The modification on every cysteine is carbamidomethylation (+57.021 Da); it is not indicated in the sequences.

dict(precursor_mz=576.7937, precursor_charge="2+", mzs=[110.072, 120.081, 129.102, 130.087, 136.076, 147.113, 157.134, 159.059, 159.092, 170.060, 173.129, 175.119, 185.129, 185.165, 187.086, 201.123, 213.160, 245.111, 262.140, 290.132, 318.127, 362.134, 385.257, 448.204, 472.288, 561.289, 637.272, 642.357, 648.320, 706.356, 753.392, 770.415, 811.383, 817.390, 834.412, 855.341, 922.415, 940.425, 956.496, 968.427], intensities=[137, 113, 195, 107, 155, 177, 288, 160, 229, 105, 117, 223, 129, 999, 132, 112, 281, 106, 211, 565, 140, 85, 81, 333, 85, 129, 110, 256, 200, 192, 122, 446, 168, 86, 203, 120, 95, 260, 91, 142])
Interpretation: LVEYSIGEDK
Chance of being right: 0.99
Mods: none
Calculated monoisotopic mass: 1151.5710 Da
Bond coverage: 7 of 9
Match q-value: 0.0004
Ions assigned: 185.165 a2, 448.204 y4, 213.160 b2, 940.425 y8, 262.140 y2, 648.320 y6, 129.102 y1-H2O, 147.113 y1, 811.383 y7, 136.076 immonium Y, 561.289 y5, 173.129 internal SI-CO, 201.123 internal SI, 130.087 y1-NH3, 245.111 y2-NH3, 922.415 y8-H2O

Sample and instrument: Species listed for the study: Spodoptera frugiperda and Trichoplusia ni. Sample conditions: strain: Sf21; material: cells; extract: tryptic peptides, high pH reversed-phase prefractionated; method: MaxQuant Andromeda peak list, HCD FTMS. For digestion, trypsin was used. Fragments with a clear isotope pattern were recalculated as singly charged ions.